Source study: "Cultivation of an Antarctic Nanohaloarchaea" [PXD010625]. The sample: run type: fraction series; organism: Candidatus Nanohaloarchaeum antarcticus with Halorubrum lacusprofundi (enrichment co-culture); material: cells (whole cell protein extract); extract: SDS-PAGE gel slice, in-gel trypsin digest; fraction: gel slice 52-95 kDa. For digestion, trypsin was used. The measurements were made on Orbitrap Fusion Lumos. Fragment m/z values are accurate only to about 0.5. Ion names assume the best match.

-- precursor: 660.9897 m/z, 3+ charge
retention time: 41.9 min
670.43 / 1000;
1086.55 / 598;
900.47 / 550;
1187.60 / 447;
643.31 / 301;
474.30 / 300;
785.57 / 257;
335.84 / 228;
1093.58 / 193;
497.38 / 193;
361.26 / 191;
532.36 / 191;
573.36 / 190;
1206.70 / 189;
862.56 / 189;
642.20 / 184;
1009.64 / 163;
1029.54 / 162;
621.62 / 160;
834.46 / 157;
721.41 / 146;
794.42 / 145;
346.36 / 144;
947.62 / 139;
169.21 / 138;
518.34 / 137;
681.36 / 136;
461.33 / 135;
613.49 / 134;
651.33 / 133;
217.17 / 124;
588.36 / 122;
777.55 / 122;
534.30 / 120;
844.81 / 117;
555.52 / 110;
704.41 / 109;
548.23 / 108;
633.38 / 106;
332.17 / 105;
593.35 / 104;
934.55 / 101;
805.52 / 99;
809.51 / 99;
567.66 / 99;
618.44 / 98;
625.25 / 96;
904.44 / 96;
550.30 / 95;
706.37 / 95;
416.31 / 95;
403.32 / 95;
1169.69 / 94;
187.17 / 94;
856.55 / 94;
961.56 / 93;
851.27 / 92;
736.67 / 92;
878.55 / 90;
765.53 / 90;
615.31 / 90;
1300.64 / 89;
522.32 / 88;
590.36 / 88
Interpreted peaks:
- y2 +WR, 361.26
- y3 +I, 474.30
- y4 +V, 573.36
- y5 +P, 670.43
- y5++, 335.84
- y6 +D, 785.57
- y7 +D, 900.47
- y8 +E, 1029.54
- y9 +G, 1086.55
- y10 +T, 1187.60
- y11 +L, 1300.64
- y16++, 934.55
- b3 +LMS, 332.17
- b5 +MA, 534.30
- b6 +F, 681.36
- b7 +L, 794.42
- b10-H2O++, 532.36
- a2, 217.17
Rank 1: LMSMAFLTGEDDPVIWR (prob. 0.99)
Calculated monoisotopic mass: 1979.9485 Da
Mass error: -0.6 ppm
Intensity explained: 46%
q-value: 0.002
Precursor neutral mass: 1979.947 Da
Residues whose order the peaks leave open: M2-S3, M4-A5, W16-R17